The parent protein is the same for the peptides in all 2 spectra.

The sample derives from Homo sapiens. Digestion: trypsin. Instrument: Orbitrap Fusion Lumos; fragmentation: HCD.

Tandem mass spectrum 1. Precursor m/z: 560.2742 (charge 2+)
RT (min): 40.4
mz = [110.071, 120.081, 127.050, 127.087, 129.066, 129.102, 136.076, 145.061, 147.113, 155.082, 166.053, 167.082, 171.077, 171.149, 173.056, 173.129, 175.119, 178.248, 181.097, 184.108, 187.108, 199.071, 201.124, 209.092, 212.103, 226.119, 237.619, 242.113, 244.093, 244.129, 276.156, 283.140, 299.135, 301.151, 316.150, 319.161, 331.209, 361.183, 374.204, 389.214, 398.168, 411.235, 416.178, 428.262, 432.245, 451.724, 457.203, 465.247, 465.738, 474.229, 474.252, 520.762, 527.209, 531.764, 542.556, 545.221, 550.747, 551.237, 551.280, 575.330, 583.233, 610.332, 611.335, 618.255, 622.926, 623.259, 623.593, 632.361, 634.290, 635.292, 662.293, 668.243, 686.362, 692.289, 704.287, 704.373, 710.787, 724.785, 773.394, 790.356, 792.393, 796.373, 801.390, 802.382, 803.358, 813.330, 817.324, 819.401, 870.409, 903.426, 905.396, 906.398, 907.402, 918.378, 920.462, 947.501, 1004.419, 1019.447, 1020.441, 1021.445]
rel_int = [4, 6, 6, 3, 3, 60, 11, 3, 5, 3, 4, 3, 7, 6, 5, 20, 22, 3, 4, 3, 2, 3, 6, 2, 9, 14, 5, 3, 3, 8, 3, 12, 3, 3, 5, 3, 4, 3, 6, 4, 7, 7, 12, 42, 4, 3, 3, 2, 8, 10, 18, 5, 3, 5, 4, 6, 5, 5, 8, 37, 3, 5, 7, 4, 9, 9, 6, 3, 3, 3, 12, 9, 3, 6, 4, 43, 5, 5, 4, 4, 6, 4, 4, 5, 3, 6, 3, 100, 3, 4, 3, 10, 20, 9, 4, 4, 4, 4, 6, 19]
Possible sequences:
1. GDKDEFPGVR, probability 0.99
Interpreted peaks: y7 = 819.401, y6 = 704.373, y4 = 428.262, y5 = 575.330, y1 = 175.119, y8^2+ = 474.252, b4 = 416.178, b3-H2O = 283.140, y8-NH3^2+ = 465.738, int(DK) = 244.129, y4-NH3 = 411.235, b4-H2O = 398.168, b5 = 545.221, b6 = 692.289, Imm-F = 120.081, b2 = 173.056, y9^2+ = 531.764, y3 = 331.209, y7-H2O = 801.390, y8 = 947.501, y6-H2O = 686.362, b3 = 301.151, a2 = 145.061, int(PG-CO) = 127.087, b5-H2O = 527.209, int(PG) = 155.082, y8-H2O^2+ = 465.247

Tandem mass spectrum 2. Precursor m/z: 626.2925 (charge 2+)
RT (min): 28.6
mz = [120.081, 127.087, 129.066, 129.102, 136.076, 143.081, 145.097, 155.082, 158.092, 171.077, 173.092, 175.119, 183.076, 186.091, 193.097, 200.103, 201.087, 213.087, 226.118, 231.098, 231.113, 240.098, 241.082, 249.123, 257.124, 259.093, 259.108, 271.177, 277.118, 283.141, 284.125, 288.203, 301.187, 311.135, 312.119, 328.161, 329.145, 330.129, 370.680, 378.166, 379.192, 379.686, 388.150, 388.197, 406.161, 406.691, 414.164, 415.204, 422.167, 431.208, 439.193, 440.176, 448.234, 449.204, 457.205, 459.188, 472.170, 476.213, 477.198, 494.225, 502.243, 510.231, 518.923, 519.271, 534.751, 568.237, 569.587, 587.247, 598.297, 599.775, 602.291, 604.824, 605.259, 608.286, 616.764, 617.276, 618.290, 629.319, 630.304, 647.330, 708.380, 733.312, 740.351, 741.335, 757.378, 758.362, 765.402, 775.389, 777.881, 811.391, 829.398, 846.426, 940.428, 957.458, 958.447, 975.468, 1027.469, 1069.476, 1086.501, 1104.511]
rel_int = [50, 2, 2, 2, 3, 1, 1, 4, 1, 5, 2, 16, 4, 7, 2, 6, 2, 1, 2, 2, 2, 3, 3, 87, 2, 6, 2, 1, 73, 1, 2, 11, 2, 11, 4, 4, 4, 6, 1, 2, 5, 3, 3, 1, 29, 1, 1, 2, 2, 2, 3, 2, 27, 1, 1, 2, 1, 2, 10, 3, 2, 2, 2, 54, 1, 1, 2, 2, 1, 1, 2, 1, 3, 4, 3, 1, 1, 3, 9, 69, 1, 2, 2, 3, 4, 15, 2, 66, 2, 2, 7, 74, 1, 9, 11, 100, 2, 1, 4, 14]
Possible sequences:
1. FEEAQQAC(cam)LR, probability 0.99
Interpreted peaks: y8 = 975.468, a2 = 249.123, y7 = 846.426, b2 = 277.118, y5 = 647.330, y6 = 775.389, y4 = 519.271, Imm-F = 120.081, b3 = 406.161, y3 = 448.234, y1 = 175.119, y6-NH3 = 758.362, y9 = 1104.511, y8-NH3 = 958.447, int(EAQ-H2O) = 311.135, y2 = 288.203, b4 = 477.198, y8-H2O = 957.458, y5-NH3 = 630.304, y7-NH3 = 829.398, int(EE) = 259.093, int(EEA) = 330.129, int(AQ) = 200.103, int(EA-H2O) = 183.076, int(EAQ) = 329.145, int(EEA-H2O) = 312.119, y9-H2O = 1086.501, int(AQQ) = 328.161, b5 = 605.259, int(EE-H2O) = 241.082, b3-H2O = 388.150, y6-NH3^2+ = 379.686, b6 = 733.312, a3 = 378.166, b4-H2O = 459.188, int(EA) = 201.087, int(QQ) = 257.124, int(EE-CO) = 231.098, y3-NH3 = 431.208, b5-H2O = 587.247, int(EA-CO) = 173.092, y7-NH3^2+ = 415.204, b2-H2O = 259.108, y4-NH3 = 502.243, y6^2+ = 388.197, a4 = 449.204, int(EAQQ) = 457.205, y2-NH3 = 271.177, y1-NH3 = 158.092

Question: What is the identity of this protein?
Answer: Aggrecan core protein (ACAN, P16112).